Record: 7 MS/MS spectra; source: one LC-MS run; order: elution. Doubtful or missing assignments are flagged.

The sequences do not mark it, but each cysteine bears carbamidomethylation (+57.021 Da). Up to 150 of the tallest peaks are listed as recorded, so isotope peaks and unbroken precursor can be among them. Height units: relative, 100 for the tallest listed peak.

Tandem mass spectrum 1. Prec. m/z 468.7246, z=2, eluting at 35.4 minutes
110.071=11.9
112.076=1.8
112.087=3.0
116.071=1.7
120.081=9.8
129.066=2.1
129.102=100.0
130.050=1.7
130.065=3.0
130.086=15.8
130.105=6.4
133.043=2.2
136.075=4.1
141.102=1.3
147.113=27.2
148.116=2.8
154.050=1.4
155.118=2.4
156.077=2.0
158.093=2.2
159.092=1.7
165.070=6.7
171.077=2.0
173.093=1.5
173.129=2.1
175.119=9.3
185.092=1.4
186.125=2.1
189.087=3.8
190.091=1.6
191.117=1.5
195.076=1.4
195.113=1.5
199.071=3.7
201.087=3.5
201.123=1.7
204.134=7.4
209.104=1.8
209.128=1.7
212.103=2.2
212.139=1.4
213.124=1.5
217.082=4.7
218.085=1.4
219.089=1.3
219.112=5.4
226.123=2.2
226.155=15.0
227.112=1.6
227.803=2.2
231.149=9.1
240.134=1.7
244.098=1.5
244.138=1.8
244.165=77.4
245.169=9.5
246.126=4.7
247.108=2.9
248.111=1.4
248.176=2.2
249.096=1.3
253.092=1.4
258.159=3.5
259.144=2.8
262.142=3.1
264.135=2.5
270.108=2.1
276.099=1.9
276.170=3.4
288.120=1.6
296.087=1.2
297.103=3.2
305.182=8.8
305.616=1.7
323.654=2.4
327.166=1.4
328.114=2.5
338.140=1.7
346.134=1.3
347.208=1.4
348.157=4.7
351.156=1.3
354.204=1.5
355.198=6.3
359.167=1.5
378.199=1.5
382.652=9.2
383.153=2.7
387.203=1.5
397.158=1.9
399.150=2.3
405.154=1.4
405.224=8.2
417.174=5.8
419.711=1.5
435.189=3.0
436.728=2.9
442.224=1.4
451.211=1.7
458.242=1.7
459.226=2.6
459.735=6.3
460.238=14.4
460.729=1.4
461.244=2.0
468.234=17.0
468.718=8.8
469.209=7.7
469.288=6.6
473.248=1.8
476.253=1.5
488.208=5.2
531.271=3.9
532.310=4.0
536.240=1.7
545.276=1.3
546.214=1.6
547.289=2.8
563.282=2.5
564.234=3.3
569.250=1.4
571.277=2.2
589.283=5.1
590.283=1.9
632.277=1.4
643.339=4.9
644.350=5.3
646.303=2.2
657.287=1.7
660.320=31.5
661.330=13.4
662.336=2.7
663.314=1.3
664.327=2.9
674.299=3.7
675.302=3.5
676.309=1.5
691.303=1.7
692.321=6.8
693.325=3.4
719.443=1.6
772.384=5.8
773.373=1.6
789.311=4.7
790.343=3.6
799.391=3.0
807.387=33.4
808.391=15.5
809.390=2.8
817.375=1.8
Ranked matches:
1. EAFSTEPR, 70%
2. M(ox)QENITGK, 15%
3. something unlisted, 15%
More than one sequence is compatible with the scan.
Neutral mass: 935.435 Da
Fragment assignments under the best match:
807.387: y7
808.391: y7 13C
120.081: immonium F
175.119: y1
417.174: b4-H2O
589.283: y5
348.157: b3
201.087: b2
435.189: b4
112.087: immonium R-NH3
809.390: y7 13C2
571.277: y5-H2O
158.093: y1-NH3
590.283: y5 13C
536.240: b5
173.093: a2

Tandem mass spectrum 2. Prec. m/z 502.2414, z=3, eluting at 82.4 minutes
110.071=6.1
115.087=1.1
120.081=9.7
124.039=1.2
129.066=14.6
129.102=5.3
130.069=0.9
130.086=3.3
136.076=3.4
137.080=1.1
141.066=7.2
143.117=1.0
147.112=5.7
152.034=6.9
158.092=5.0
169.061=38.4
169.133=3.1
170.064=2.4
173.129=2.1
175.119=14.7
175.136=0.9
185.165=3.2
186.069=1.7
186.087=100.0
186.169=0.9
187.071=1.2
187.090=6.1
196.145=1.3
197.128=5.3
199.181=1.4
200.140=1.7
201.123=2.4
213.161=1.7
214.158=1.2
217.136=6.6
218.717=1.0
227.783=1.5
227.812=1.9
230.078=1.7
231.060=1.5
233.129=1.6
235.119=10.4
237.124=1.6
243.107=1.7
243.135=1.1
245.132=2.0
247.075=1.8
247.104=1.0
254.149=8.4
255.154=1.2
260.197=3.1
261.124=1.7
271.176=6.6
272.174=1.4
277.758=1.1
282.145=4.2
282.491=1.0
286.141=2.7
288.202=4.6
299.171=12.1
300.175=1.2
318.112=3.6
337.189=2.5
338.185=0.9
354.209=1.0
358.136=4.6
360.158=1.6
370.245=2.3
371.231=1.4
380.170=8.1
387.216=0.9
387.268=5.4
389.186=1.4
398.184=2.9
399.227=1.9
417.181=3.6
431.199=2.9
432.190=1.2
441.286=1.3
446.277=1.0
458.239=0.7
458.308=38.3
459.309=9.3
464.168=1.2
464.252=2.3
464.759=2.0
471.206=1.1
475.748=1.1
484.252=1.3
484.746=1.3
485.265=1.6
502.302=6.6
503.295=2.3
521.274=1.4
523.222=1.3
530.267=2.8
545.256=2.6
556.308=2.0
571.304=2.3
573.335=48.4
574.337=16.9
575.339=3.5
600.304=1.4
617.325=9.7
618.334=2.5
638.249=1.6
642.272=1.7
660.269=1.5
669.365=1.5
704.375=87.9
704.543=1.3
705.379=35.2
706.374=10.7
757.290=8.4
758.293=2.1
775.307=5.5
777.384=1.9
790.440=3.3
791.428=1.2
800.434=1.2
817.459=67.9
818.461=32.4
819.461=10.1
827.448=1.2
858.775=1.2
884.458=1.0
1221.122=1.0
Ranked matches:
1. HPYFDDLDNQIK, 90%
Error: +2.0 ppm | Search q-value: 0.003 | Neutral mass: 1503.702 Da | Residues the ladder does not order: H1-P2, D8-Q10
Fragment assignments:
235.119: b2
120.081: immonium F
617.325: y5
757.290: b6-H2O
380.170: b3-H2O
110.071: immonium H
147.112: y1
775.307: b6
129.102: y1-H2O
136.076: immonium Y
130.086: y1-NH3
260.197: y2
398.184: b3
545.256: b4
618.334: y5 13C
370.245: y3-H2O
758.293: b6-H2O 13C
642.272: b5-H2O
485.265: y4-NH3
660.269: b5
371.231: y3-NH3
600.304: y5-NH3
243.135: y4-NH3 2+

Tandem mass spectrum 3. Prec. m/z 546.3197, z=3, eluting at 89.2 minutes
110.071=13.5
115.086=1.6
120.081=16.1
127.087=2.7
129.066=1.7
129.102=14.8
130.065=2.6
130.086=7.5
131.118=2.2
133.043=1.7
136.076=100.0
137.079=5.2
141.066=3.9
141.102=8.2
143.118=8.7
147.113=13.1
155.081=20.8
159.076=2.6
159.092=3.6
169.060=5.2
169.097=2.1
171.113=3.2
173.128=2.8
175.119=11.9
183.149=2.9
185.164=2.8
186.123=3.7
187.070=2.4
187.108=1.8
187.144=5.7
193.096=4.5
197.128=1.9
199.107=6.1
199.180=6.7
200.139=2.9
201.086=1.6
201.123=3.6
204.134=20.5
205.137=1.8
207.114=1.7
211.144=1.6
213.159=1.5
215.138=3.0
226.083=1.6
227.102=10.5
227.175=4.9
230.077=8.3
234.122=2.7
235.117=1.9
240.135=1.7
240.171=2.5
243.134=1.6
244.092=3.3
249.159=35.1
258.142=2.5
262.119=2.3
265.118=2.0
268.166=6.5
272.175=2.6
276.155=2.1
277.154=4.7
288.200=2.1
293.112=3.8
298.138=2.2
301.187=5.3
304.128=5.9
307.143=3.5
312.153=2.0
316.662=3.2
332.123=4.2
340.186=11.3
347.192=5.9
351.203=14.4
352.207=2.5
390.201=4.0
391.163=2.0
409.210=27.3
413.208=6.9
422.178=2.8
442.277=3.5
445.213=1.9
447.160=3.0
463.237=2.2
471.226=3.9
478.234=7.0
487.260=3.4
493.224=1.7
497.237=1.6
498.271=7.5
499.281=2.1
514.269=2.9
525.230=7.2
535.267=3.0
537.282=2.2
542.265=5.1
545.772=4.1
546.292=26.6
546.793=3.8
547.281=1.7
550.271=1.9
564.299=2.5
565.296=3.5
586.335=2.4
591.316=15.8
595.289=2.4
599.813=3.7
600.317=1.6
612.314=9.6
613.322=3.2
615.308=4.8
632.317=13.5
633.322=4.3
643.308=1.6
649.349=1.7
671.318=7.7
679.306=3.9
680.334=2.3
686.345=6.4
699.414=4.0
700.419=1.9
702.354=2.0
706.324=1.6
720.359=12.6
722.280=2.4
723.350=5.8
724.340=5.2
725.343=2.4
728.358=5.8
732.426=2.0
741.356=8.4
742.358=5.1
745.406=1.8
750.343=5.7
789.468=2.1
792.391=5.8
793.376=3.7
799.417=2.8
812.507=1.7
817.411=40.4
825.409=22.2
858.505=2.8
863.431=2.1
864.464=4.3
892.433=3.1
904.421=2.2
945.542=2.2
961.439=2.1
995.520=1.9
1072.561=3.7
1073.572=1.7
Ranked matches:
1. LLIVAGSGGHTTEILR, 90%
Error: +3.9 ppm | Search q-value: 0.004 | Neutral mass: 1635.937 Da | Residues the ladder does not order: G6-H10, T11-I14
Fragment assignments:
110.071: immonium H
175.119: y1
199.180: a2
227.175: b2
599.813: y12 2+
564.299: y11 2+
288.200: y2
732.426: y6
649.349: y13 2+
600.317: y12 2+ 13C
Another precursor seems to contribute: EGYENFFGK (2+, m/z 545.74): y1 147.113, b2 187.070, y2 204.134, y3 351.203, y4 498.271, y5 612.314, y6 741.356, y7 904.421, y8 961.439

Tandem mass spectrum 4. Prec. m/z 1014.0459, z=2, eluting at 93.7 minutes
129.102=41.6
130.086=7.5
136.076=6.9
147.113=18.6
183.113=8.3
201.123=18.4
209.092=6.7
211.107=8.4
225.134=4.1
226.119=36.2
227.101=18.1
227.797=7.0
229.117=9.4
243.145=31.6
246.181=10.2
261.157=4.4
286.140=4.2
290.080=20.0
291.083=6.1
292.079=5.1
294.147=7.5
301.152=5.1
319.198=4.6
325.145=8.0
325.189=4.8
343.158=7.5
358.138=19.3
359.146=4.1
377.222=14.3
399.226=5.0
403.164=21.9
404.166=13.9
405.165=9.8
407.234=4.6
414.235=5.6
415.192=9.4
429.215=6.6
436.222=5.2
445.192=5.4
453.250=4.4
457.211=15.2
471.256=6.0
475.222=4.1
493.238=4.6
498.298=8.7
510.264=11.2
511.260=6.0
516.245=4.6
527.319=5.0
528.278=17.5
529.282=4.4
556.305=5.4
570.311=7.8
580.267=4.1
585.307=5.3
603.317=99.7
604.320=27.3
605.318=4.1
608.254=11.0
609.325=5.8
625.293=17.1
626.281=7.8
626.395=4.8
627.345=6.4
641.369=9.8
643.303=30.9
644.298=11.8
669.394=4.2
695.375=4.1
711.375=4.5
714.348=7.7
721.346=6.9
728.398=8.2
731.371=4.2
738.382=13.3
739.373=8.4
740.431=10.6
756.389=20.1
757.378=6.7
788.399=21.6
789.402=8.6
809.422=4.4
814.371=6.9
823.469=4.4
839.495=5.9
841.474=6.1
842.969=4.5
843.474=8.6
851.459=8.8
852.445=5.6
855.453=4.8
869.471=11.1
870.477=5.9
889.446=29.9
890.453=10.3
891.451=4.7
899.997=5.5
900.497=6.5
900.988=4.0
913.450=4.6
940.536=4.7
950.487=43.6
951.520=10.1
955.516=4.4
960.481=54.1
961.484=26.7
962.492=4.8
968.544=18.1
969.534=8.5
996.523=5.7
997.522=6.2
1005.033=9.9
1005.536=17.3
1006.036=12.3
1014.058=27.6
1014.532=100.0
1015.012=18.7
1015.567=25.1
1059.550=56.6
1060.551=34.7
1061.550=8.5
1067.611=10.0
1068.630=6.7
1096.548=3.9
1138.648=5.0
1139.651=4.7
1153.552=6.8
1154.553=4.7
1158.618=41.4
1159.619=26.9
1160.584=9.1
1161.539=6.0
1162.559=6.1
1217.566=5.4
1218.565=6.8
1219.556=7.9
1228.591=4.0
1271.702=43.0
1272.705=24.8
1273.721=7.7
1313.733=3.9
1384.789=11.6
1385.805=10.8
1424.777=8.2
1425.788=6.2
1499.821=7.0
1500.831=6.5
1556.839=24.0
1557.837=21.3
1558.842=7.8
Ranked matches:
1. EVNKGDILVVATGQPEMVK, 99%
Error: +0.2 ppm | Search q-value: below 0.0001 | Neutral mass: 2026.077 Da | Residues the ladder does not order: E1-V2, P15-E16
Fragment assignments:
603.317: y5
1059.550: y10
960.481: y9
1271.702: y12
129.102: y1-H2O
1158.618: y11
226.119: QP internal
1060.551: y10 13C
243.145: NK internal
643.303: b6
889.446: y8
604.320: y5 13C
1159.619: y11 13C
961.484: y9 13C
1272.705: y12 13C
1556.839: y15
788.399: y7
1557.837: y15 13C
756.389: b7
147.113: y1
201.123: a2
227.101: PE internal
968.544: b9
528.278: b5
1005.536: precursor-NH3 2+
625.293: b6-H2O
457.211: PEMV internal
377.222: y3
738.382: b7-H2O
1006.036: precursor-NH3 2+ 13C
1384.789: y13
510.264: b5-H2O
869.471: b8
890.453: y8 13C
246.181: y2
951.520: b9-NH3
1067.611: b10
1005.033: precursor-H2O 2+
229.117: b2
415.192: NKGD internal
851.459: b8-H2O
789.402: y7 13C
843.474: y16 2+ 13C
1061.550: y10 13C2
211.107: b2-H2O
728.398: a7
1424.777: b14
626.281: b6-NH3
1558.842: y15 13C2
714.348: y6-NH3
130.086: y1-NH3
343.158: b3
1499.821: y14
209.092: PE-H2O internal
900.497: y17 2+ 13C
1500.831: y14 13C
627.345: y12-H2O 2+
1425.788: b14 13C
841.474: a8
471.256: b4
870.477: b8 13C
852.445: b8-NH3
414.235: KGDI internal
899.997: y17 2+
585.307: y5-H2O
301.152: KGD internal
1138.648: b11
399.226: GDIL internal
962.492: y9 13C2
891.451: y8 13C2
1139.651: b11 13C
842.969: y16 2+
453.250: b4-H2O
529.282: b5 13C
731.371: y6
286.140: GDI internal
605.318: y5 13C2

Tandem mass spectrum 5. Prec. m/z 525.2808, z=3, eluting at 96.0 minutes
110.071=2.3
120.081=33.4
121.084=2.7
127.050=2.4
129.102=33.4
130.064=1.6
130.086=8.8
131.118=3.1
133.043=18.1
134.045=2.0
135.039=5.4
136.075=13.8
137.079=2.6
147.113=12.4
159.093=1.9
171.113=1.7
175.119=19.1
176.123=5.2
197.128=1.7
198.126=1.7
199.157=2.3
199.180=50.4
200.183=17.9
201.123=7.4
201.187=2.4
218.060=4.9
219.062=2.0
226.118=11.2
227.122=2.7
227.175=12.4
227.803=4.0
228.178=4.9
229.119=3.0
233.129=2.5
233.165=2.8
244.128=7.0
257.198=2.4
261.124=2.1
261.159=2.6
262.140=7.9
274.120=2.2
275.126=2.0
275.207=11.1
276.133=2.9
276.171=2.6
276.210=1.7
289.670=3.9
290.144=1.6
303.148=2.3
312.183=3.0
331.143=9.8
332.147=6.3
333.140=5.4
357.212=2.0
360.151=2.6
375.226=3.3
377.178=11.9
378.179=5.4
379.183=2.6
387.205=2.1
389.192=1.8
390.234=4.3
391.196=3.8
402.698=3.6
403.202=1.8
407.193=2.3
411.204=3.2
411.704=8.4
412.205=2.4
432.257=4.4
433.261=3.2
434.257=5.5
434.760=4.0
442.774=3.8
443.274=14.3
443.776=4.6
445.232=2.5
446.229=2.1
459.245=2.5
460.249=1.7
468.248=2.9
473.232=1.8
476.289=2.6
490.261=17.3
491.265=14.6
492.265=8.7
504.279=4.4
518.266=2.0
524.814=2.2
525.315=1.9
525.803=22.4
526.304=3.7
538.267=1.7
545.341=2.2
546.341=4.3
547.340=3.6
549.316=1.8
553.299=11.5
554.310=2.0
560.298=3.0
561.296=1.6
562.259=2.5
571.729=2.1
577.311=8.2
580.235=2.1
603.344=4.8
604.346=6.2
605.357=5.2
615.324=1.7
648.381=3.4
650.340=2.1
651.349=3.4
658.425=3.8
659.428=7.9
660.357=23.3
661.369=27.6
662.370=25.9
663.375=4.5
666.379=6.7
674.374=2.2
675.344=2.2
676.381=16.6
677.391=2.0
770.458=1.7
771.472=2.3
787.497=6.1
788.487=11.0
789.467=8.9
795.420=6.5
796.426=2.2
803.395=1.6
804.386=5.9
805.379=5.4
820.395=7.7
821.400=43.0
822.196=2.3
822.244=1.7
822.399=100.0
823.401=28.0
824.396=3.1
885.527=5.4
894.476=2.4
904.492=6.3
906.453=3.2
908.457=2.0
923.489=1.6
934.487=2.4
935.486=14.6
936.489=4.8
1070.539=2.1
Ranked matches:
1. FKDIFQEIYDKK, 99%
Error: +1.1 ppm | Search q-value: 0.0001 | Neutral mass: 1572.821 Da | Residues the ladder does not order: F1-K2
Fragment assignments:
120.081: immonium F
129.102: y1-H2O
136.075: immonium Y
147.113: y1
553.299: y4
275.207: y2
130.086: y1-NH3
244.128: b4-NH3 2+
666.379: y5
795.420: y6
504.279: b4
390.234: y3
391.196: b3
651.349: b5
906.453: y7-NH3
121.084: immonium F 13C
137.079: immonium Y 13C
276.171: b2
257.198: y2-H2O
796.426: y6 13C
1070.539: y8
908.457: b7
276.210: y2 13C
923.489: y7
Another precursor seems to contribute: LLCGLLSDR (2+, m/z 523.78): y1 175.119, b2 227.175, y2 290.144, y3 377.178, b3 387.205, y4 490.261, y5 603.344, y7 820.395

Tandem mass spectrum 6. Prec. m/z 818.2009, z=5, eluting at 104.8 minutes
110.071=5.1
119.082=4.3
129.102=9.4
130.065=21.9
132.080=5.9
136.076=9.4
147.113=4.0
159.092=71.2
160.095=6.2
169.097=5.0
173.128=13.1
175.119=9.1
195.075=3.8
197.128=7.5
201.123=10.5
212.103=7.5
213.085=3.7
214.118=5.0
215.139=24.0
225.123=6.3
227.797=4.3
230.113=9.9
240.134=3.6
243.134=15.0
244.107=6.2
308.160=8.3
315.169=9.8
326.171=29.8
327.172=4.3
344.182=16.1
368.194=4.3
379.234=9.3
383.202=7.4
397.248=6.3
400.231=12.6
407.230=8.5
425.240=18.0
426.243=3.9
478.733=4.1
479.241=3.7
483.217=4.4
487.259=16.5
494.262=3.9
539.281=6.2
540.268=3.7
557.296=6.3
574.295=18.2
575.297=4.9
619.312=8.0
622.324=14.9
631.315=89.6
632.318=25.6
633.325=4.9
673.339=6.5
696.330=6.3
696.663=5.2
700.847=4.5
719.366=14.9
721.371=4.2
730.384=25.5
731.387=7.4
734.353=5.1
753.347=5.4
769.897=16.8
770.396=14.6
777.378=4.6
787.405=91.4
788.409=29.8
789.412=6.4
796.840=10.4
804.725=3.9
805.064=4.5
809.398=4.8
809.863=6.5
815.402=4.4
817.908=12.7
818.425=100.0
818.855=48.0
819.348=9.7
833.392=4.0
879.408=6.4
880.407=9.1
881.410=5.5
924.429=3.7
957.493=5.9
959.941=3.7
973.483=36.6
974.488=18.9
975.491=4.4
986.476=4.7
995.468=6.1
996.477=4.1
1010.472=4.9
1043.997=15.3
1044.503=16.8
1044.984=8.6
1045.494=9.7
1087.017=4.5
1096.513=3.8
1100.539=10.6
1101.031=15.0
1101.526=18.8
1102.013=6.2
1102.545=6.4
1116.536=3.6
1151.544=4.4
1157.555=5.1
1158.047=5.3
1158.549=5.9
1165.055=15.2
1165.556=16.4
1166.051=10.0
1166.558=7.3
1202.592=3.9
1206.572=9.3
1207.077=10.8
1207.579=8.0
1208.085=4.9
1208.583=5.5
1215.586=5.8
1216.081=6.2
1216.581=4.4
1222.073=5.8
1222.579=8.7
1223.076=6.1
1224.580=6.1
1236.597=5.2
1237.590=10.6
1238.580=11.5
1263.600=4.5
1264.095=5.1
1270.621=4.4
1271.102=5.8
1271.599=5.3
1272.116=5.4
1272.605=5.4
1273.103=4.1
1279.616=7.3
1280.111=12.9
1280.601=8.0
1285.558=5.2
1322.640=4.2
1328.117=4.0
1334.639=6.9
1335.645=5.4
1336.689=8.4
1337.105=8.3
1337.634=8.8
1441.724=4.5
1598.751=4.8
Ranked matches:
1. ELTVNPAAAGDVHPIMHHPPSQIDDLETQWGVGSSPQR, 90%
Error: +0.7 ppm | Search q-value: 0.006 | Neutral mass: 4085.968 Da | Residues the ladder does not order: E1-L2, P6-E27, T28-Q29, P36-Q37
Fragment assignments:
787.405: y8
631.315: y6
159.092: immonium W
973.483: y9
788.409: y8 13C
326.171: b3-H2O
632.318: y6 13C
730.384: y7
215.139: a2
974.488: y9 13C
574.295: y5
425.240: b4-H2O
487.259: y4
344.182: b3
243.134: b2
173.128: TV-CO internal
400.231: y3
201.123: TV internal
230.113: TQ internal
315.169: TVN internal
175.119: y1
212.103: NP internal
731.387: y7 13C
383.202: y3-NH3
789.412: y8 13C2
557.296: b5
225.123: b2-H2O
160.095: immonium W 13C
244.107: WG internal
539.281: b5-H2O
1215.586: y34 3+
110.071: immonium H
214.118: VN internal
169.097: PA internal
633.325: y6 13C2
575.297: y5 13C
483.217: PAAAGD internal
975.491: y9 13C2
327.172: b3-H2O 13C
368.194: PAAAG internal
478.733: y9-NH3 2+
426.243: b4-H2O 13C
1202.592: y11
479.241: HPIM internal
540.268: b5-NH3
240.134: PAA internal

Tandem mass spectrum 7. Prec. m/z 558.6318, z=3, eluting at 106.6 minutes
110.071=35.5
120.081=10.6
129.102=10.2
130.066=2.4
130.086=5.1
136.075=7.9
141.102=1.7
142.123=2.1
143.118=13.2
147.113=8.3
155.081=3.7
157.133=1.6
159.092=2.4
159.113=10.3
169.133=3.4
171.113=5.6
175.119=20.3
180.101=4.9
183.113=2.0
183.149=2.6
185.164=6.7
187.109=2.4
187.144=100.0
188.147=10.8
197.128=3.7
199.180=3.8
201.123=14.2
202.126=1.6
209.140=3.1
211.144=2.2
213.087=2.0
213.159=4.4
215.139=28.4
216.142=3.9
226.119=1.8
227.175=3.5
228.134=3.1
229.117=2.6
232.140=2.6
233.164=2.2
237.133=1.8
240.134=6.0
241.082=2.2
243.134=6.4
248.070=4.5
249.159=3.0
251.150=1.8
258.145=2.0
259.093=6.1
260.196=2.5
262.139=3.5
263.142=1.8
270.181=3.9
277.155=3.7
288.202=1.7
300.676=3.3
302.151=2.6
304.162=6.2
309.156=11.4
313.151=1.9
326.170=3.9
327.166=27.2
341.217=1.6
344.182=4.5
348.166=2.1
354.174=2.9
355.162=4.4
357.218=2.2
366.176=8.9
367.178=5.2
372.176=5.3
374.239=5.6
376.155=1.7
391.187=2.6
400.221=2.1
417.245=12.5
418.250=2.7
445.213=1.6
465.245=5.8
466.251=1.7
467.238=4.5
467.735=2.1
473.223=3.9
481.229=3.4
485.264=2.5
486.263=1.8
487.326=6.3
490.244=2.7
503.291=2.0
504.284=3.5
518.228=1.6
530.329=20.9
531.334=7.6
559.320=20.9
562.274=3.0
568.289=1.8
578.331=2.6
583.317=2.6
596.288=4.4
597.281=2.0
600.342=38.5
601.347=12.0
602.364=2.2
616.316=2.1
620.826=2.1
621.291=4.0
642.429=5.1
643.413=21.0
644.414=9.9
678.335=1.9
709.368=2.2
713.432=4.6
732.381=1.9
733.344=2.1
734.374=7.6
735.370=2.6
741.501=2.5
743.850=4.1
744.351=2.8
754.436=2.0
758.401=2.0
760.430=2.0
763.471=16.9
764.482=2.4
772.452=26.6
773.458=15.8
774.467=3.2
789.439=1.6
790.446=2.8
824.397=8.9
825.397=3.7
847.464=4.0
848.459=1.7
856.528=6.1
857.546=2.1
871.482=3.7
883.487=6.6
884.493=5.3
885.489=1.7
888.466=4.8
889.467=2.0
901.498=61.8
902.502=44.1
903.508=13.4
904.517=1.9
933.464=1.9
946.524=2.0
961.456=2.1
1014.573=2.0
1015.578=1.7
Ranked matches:
1. DLHVLMDHLPNTLR, 99%
Error: +1.0 ppm | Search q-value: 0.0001 | Neutral mass: 1672.874 Da | Residues the ladder does not order: D1-L2, N11-T12
Fragment assignments:
600.342: y5
110.071: immonium H
175.119: y1
201.123: a2
601.347: y5 13C
824.397: b7
366.176: b3
465.245: b4
713.432: y6
825.397: b7 13C
481.229: b8 2+
300.676: y5 2+
578.331: b5
583.317: y5-NH3
229.117: b2
357.218: y6 2+
709.368: b6
961.456: b8
348.166: b3-H2O
503.291: y4
933.464: a8
313.151: PNT internal
288.202: y2
466.251: b4 13C
202.126: a2 13C
Another precursor seems to contribute: TLEEILLER (2+, m/z 558.32): b2 215.139, y2 304.162, b3 344.182, y3 417.245, b4 473.223, y4 530.329, y5 643.413, y6 772.452, y7 901.498

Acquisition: Species of origin: Mus musculus. Digestion was done with trypsin. These are HCD spectra acquired on Orbitrap Exploris 480.